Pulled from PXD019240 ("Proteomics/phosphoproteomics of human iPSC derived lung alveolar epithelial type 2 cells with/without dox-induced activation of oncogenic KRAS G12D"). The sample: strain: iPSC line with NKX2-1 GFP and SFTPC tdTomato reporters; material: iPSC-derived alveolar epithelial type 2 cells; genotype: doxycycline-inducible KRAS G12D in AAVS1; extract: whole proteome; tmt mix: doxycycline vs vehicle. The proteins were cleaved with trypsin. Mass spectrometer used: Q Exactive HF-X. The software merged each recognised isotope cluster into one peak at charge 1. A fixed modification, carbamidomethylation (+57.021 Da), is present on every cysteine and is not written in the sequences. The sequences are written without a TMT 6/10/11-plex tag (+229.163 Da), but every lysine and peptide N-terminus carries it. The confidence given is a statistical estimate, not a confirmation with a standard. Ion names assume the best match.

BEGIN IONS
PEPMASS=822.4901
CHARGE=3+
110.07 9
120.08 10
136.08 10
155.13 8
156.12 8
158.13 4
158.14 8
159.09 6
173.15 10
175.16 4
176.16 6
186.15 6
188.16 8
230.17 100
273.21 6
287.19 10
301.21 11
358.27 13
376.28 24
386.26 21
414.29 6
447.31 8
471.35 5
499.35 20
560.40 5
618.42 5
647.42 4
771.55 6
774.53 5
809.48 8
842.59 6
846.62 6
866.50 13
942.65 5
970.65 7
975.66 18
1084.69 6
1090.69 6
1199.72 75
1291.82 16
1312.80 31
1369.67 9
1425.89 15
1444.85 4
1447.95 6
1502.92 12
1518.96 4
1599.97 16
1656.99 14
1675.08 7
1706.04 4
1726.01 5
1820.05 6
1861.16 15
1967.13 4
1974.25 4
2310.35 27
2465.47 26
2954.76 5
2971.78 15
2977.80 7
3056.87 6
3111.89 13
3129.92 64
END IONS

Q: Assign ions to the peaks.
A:
m/z 120.08: imm(F)
m/z 136.08: imm(Y)
m/z 230.17: whole tag
m/z 287.19: b(1)
m/z 358.27: a(2)
m/z 376.28: y(1)
m/z 386.26: b(2)
m/z 447.31: y(2)
m/z 471.35: a(3)
m/z 499.35: b(3)
m/z 560.40: y(3)
m/z 774.53: y(5)
m/z 809.48: b(5)
m/z 866.50: b(6)
m/z 1502.92: y(10)
m/z 1599.97: y(11)
m/z 1656.99: y(12)
m/z 1820.05: y(13)
m/z 1967.13: y(14)
m/z 2465.47: prec

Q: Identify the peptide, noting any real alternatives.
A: GVLFYGPPGCGKTLLAK
Confidence: 99%